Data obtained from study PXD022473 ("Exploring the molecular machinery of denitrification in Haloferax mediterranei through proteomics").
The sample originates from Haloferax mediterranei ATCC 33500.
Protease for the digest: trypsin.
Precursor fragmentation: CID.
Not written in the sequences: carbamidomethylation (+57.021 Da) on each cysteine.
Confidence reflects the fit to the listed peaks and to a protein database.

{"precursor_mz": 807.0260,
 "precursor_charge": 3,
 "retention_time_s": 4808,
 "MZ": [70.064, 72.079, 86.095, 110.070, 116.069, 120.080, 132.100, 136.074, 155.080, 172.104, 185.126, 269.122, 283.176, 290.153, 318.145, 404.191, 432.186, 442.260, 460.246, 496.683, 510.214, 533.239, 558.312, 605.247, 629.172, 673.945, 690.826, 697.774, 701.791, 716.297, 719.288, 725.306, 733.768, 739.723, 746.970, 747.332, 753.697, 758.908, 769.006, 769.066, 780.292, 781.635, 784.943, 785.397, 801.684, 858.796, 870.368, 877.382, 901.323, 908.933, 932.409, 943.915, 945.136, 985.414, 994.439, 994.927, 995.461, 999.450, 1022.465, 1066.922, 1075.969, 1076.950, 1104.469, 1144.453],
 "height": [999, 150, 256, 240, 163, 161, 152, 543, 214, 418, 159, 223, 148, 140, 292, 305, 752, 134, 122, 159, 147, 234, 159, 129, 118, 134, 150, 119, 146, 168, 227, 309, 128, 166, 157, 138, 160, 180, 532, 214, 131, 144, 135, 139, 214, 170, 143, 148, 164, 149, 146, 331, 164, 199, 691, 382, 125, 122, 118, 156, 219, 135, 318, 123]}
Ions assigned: 70.064: imm(P), 72.079: imm(V), 86.095: imm(L/I), 110.070: imm(H), 120.080: imm(F), 132.100: y1, 136.074: imm(Y), 155.080: internal GP, 269.122: b4, 318.145: internal PGY, 404.191: a5, 432.186: b5, 442.260: y5, 533.239: b6, 690.826: y13^2, 769.006: y21^3, 870.368: y16^2, 943.915: y17^2, 985.414: y18-18^2, 994.439: y18^2, 1075.969: y19^2, 1104.469: y20^2, 1144.453: b22^2
Best match: GGPGYTFDDEFHSDLSHDGPGVL
Match probability: 0.80
Lower-ranked matches: another sequence or form (confidence 0.20)